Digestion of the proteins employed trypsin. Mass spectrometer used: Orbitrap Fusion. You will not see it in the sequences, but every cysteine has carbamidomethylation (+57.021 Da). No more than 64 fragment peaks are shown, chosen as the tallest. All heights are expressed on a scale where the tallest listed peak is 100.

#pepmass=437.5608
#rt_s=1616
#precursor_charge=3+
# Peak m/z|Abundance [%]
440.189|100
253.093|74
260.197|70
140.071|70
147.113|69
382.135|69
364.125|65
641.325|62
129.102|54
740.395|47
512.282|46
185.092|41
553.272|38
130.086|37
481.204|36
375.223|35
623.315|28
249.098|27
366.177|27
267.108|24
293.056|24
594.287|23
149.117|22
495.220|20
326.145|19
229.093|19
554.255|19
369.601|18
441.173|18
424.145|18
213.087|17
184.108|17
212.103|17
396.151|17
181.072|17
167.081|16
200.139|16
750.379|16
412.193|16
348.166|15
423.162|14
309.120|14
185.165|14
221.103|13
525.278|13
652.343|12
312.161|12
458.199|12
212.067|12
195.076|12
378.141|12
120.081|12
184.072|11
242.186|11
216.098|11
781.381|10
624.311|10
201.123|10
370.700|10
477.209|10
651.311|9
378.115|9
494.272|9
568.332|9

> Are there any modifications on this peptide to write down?
No, nothing to report.

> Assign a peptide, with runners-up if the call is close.
QTNNLVEHDLK
How sure: 0.99

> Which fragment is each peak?
147.113 (y1) | 260.197 (y2) | 375.223 (y3) | 512.282 (y4) | 641.325 (y5) | 740.395 (y6) | 370.700 (y6++) | 458.199 (b4) | 129.102 (y1-H2O) | 130.086 (y1-NH3) | 242.186 (y2-H2O) | 494.272 (y4-H2O) | 623.315 (y5-H2O) | 312.161 (y5-H2O++) | 212.103 (b2-H2O) | 213.087 (b2-NH3) | 326.145 (b3-H2O) | 440.189 (b4-H2O) | 441.173 (b4-NH3) | 553.272 (b5-H2O) | 554.255 (b5-NH3) | 652.343 (b6-H2O) | 781.381 (b7-H2O) | 216.098 (int TN) | 229.093 (int NN) | 249.098 (int EH-H2O) | 253.093 (int HD) | 267.108 (int EH) | 348.166 (int VEH-H2O) | 364.125 (int EHD-H2O) | 366.177 (int VEH) | 382.135 (int EHD) | 481.204 (int VEHD) | 495.220 (int EHDL)

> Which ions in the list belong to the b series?
b4.

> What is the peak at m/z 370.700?
The signal at m/z 370.700 is annotated y6++: the last 6 residues (VEHDLK), charge 2+.

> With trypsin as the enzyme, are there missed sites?
No missed cleavages.